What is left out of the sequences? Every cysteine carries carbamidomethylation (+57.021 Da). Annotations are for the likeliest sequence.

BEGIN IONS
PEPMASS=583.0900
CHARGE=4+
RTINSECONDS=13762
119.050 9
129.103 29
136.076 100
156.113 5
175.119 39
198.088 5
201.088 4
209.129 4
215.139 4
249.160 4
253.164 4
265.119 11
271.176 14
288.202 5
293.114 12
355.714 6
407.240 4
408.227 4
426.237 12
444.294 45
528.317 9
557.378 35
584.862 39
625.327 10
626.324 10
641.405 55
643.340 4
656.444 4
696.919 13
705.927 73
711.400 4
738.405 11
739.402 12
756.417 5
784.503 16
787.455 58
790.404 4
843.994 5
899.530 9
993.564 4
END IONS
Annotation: 175.12 is y1 +R; 288.20 is y2 +L; 444.29 is y4 +GV; 557.38 is y5 +L; 656.44 is y6 +V; 784.50 is y7 +Q; 899.53 is y8 +D; 528.32 is y9^2 +R; 584.86 is y10^2 +L; 641.41 is y11^2 +L; 705.93 is y12^2 +E; 787.46 is y13^2 +Y; 843.99 is y14^2 +L; 993.56 is y17^2 +VEA; 643.34 is b6; 756.42 is b7 +L; 271.18 is y2-NH3; 696.92 is y12-H2O^2; 198.09 is b2-H2O; 426.24 is b4-NH3; 625.33 is b6-H2O; 626.32 is b6-NH3; 738.41 is b7-H2O; 739.40 is b7-NH3; 201.09 is int EA; 265.12 is int YE-CO; 293.11 is int YE; 136.08 is imm. Y
ID: QSKVEALYELLRDQVLGVLR
Est. probability: 90%
Formula: C104H177N29O31
Explained intensity: 88%

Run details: Sample species: Homo sapiens. Recorded for this sample: material: fibroblast cells; treatment: interleukin 1-beta; extract: nuclear protein fraction; method: data-dependent LC-MS/MS, Q Exactive, label-free. The proteins had been digested by trypsin. Fragmentation mode: HCD.